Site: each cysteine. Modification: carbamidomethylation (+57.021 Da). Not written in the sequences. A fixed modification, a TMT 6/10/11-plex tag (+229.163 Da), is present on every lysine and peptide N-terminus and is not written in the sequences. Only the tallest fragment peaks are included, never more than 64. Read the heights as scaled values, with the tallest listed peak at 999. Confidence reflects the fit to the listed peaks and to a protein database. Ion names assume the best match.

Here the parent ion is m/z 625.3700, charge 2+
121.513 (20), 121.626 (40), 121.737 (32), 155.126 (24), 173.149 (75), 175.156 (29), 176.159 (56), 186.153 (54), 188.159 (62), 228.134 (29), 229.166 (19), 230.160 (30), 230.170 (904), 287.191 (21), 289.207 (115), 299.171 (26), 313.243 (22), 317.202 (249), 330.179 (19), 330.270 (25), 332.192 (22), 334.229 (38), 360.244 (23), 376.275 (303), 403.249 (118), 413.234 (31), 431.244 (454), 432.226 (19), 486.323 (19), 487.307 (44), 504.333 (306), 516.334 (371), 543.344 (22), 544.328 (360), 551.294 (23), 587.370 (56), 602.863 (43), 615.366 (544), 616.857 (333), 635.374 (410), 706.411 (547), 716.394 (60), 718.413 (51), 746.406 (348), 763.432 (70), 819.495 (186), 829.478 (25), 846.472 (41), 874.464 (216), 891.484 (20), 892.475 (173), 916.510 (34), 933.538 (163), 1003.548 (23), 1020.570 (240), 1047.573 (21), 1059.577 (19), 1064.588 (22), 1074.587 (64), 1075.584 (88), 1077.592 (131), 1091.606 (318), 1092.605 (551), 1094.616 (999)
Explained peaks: y1 at 376.275; y2 at 504.333; y3 at 635.374; y4 at 706.411; y5 at 819.495; y6 at 933.538; b1 at 317.202; b2 at 431.244; b3 at 544.328; b4 at 615.366; b5 at 746.406; b6 at 874.464; y2-H2O at 486.323; y2-NH3 at 487.307; y6-NH3 at 916.510; b2-H2O at 413.234; a1 at 289.207; a2 at 403.249; a3 at 516.334; a4 at 587.370; a5 at 718.413; a6 at 846.472; precursor-NH3^2+ at 616.857; NI internal at 228.134; NIA internal at 299.171; cleaved tag at 230.170
Sequences that fit:
- SNIAMQK - 0.99
Cleavages seen: 6 of 6 | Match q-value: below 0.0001 | Taxon: Mus musculus | Measured neutral mass: 1248.725 Da | Order not shown by the fragments: none

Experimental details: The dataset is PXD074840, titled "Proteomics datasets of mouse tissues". Sample organism: Mus musculus. Sample details: strain: C57BL/6N; sex: male and female mixed in TMT set. Proteins were proteolysed with trypsin. The peptide ions were fragmented by HCD; the mass spectrometer was Orbitrap Exploris 240.